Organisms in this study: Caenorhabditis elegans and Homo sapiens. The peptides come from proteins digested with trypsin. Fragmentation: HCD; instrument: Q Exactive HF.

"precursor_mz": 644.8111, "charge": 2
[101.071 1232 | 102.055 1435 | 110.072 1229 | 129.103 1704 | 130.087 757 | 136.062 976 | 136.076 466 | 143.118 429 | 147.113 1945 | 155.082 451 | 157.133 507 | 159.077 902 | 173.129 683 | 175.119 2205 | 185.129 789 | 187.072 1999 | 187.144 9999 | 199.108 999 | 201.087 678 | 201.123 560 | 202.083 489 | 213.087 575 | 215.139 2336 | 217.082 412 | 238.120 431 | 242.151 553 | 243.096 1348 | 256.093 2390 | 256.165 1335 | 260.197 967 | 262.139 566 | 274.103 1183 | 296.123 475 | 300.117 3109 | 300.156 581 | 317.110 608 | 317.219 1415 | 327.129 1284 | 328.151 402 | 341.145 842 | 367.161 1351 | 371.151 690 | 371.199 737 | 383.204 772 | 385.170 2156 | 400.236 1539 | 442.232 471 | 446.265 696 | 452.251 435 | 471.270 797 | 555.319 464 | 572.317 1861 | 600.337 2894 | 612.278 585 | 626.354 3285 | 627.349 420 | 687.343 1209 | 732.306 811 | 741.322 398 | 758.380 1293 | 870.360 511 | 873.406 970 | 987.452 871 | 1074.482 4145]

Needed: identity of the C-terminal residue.
Arginine, symbol R.

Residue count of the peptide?
12 residues long.

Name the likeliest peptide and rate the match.
TISNDADTAPQR 99%

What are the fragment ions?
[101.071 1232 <Imm-Q> | 102.055 1435 <unassigned> | 110.072 1229 <unassigned> | 129.103 1704 <unassigned> | 130.087 757 <unassigned> | 136.062 976 <unassigned> | 136.076 466 <unassigned> | 143.118 429 <unassigned> | 147.113 1945 <unassigned> | 155.082 451 <unassigned> | 157.133 507 <unassigned> | 159.077 902 <unassigned> | 173.129 683 <unassigned> | 175.119 2205 <y1> | 185.129 789 <unassigned> | 187.072 1999 <unassigned> | 187.144 9999 <a2> | 199.108 999 <unassigned> | 201.087 678 <unassigned> | 201.123 560 <unassigned> | 202.083 489 <unassigned> | 213.087 575 <unassigned> | 215.139 2336 <b2> | 217.082 412 <unassigned> | 238.120 431 <unassigned> | 242.151 553 <unassigned> | 243.096 1348 <unassigned> | 256.093 2390 <unassigned> | 256.165 1335 <unassigned> | 260.197 967 <unassigned> | 262.139 566 <unassigned> | 274.103 1183 <unassigned> | 296.123 475 <unassigned> | 300.117 3109 <unassigned> | 300.156 581 <unassigned> | 317.110 608 <SND internal> | 317.219 1415 <unassigned> | 327.129 1284 <unassigned> | 328.151 402 <unassigned> | 341.145 842 <unassigned> | 367.161 1351 <unassigned> | 371.151 690 <unassigned> | 371.199 737 <unassigned> | 383.204 772 <y3-NH3> | 385.170 2156 <DTAP internal> | 400.236 1539 <unassigned> | 442.232 471 <unassigned> | 446.265 696 <unassigned> | 452.251 435 <unassigned> | 471.270 797 <y4> | 555.319 464 <unassigned> | 572.317 1861 <y5> | 600.337 2894 <unassigned> | 612.278 585 <unassigned> | 626.354 3285 <unassigned> | 627.349 420 <unassigned> | 687.343 1209 <y6> | 732.306 811 <unassigned> | 741.322 398 <unassigned> | 758.380 1293 <y7> | 870.360 511 <unassigned> | 873.406 970 <y8> | 987.452 871 <y9> | 1074.482 4145 <y10>]

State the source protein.
FERM domain-containing protein (tln-1, G5EGK1, Caenorhabditis elegans), residues 2237 to 2248.

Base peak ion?
Ion a2 is the peak at m/z 187.144: the first 2 residues (TI), charge 1+, minus CO.